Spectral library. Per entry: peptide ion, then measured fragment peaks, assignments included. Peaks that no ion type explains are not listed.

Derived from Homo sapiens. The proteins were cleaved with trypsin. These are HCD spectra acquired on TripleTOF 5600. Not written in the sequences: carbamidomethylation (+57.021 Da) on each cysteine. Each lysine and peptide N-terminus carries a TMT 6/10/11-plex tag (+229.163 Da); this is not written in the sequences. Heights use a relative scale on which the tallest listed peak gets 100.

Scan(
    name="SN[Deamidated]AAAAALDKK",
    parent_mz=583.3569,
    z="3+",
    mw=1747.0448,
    peak_list={230.170: (100, "cleaved tag"), 289.208: (5, "a1"), 317.202: (7, "b1"), 367.271: (13, "y2++"), 376.277: (26, "y1"), 432.231: (45, "b2"), 574.302: (9, "b4"), 645.346: (6, "b5"), 658.921: (14, "y9++"), 733.533: (5, "y2"), 1015.526: (5, "b9")}
)
Conf.: 99%

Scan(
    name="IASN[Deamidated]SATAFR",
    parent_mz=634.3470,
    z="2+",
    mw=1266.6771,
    peak_list={120.081: (11, "immonium F"), 158.092: (8, "y1-NH3"), 175.119: (25, "y1"), 230.170: (100, "cleaved tag"), 305.162: (8, "y2-NH3"), 315.260: (12, "a1"), 343.256: (10, "b1"), 414.294: (5, "b2"), 473.329: (5, "a3"), 616.356: (16, "b4"), 652.346: (24, "y6"), 703.389: (11, "b5"), 774.425: (10, "b6"), 875.477: (7, "b7"), 925.443: (10, "y9")}
)
Conf.: 98%

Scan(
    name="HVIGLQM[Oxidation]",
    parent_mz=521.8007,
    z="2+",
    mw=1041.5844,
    peak_list={110.072: (9, "immonium H"), 143.118: (10, "int. IG-CO"), 166.054: (33, "y1"), 171.113: (4, "int. IG"), 230.171: (60, "cleaved tag"), 242.150: (3, "int. LQ"), 276.102: (24, "y2-H2O"), 277.086: (23, "y2-NH3"), 294.112: (5, "y2"), 318.706: (14, "b4++"), 339.235: (14, "a1"), 367.230: (100, "b1"), 438.304: (16, "a2"), 466.299: (76, "b2"), 551.389: (5, "a3"), 579.383: (31, "b3"), 636.404: (82, "b4"), 721.492: (18, "a5"), 749.488: (14, "b5")}
)
Conf.: 99%